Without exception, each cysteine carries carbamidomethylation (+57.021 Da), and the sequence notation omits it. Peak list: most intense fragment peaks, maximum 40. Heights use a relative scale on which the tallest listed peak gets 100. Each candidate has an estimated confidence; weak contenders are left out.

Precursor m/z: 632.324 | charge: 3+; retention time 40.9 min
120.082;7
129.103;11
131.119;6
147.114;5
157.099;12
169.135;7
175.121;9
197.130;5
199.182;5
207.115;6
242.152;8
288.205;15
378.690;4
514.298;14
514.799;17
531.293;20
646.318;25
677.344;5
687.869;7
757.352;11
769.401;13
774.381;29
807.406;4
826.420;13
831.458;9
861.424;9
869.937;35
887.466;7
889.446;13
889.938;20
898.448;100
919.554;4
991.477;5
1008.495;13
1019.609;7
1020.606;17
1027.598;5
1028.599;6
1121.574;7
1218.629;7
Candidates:
1. VGSNYRPSFLQDNELR | firm
Modified residues: none | Intensity explained: 78% | Backbone bonds with an ion: 13 of 15 | From protein: Basic helix-loop-helix ARNT-like protein 2 (BMAL2, Q8WYA1) | Protein positions: 168-183 | Stretches of unproven order: P7-S8, N13-E14
Annotation: Imm-F = 120.082 | a2 = 129.103 | b2 = 157.099 | y1 = 175.121 | internal LQ = 242.152 | y2 = 288.205 | b7-H2O²⁺ = 378.690 | y4 = 531.293 | y5 = 646.318 | b6 = 677.344 | y11²⁺ = 687.869 | y6-NH3 = 757.352 | y12²⁺ = 769.401 | y6 = 774.381 | y13²⁺ = 826.420 | b8 = 861.424 | y14²⁺ = 869.937 | y7 = 887.466 | y15-H2O²⁺ = 889.446 | y15-NH3²⁺ = 889.938 | y15²⁺ = 898.448 | b9-NH3 = 991.477 | b9 = 1008.495 | b10 = 1121.574 | y10 = 1218.629

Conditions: organism=Homo sapiens. Fragmentation | HCD.